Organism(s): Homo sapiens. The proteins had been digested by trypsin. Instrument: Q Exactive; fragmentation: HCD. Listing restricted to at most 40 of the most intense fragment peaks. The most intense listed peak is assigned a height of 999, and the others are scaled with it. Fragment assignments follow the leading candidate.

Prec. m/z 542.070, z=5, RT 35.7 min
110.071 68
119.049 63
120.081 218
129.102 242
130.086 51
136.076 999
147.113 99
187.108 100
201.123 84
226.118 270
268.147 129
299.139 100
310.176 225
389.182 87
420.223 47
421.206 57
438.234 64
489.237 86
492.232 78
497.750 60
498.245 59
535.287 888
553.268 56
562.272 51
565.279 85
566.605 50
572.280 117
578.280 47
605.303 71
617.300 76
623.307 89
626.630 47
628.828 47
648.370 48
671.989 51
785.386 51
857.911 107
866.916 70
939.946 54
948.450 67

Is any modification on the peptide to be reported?
No, none to report.

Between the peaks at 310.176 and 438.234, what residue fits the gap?
The interval measures 128.058 and matches glutamine (Q), residue mass 128.059.

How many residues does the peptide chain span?
Residues: 22.

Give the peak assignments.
{"y1": 147.113, "y2": 310.176, "y3": 438.234, "y4": 535.287, "y4^2+": 268.147, "y5": 648.370, "b9^2+": 498.245, "b10^2+": 562.272, "b14^2+": 785.386, "b15^2+": 866.916, "b15^3+": 578.280, "b16^2+": 948.450, "y1-18": 129.102, "y1-17": 130.086, "y3-18": 420.223, "y3-17": 421.206, "b5-18": 605.303, "b9-18^2+": 489.237, "b10-18^2+": 553.268, "b15-18^2+": 857.911, "a2": 201.123, "internal PQ": 226.118, "internal PQY": 389.182, "imm H": 110.071, "imm F": 120.081, "imm Y": 136.076}

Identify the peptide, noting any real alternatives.
EVKEHVGTDQFGNKYYYIPQYK (confidence 0.99)

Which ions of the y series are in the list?
y1, y2, y3, y4 and y5.

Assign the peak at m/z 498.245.
At m/z 498.245 the ion is b9^2+, which denotes the first 9 residues (EVKEHVGTD), charge 2+.

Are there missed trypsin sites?
n = 2; after K3 and K14.